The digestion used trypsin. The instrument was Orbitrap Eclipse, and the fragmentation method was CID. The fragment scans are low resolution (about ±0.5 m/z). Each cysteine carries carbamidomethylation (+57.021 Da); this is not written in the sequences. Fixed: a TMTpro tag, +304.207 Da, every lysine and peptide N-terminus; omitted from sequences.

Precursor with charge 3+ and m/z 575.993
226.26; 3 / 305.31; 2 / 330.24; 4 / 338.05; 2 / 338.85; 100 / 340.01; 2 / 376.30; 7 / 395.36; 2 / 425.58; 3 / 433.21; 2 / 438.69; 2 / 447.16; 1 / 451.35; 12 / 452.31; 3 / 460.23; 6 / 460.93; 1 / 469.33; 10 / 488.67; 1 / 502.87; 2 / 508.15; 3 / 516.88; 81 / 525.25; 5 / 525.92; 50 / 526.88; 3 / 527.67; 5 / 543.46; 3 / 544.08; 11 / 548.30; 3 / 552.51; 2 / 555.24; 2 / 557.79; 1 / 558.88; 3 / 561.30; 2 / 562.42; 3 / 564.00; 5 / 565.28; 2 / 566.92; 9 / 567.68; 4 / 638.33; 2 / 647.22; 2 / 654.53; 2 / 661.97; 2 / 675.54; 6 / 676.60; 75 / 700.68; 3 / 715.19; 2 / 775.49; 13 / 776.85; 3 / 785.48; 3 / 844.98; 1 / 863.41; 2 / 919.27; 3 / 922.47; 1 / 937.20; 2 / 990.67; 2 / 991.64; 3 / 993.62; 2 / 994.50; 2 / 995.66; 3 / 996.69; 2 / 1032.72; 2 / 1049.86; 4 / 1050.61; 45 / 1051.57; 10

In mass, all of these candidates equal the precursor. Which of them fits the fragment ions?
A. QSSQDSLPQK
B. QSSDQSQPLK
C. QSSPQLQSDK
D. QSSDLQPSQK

A

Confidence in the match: 99%
Fragment matches: 451.35 [y1], 226.26 [y1++], 676.60 [y3], 338.85 [y3++], 395.36 [y4++], 991.64 [y6], 469.33 [b6++], 1050.61 [b7], 525.92 [b7++], 562.42 [y2-NH3], 516.88 [b7-H2O++], 452.31 [y1 isotope], 1051.57 [b7 isotope]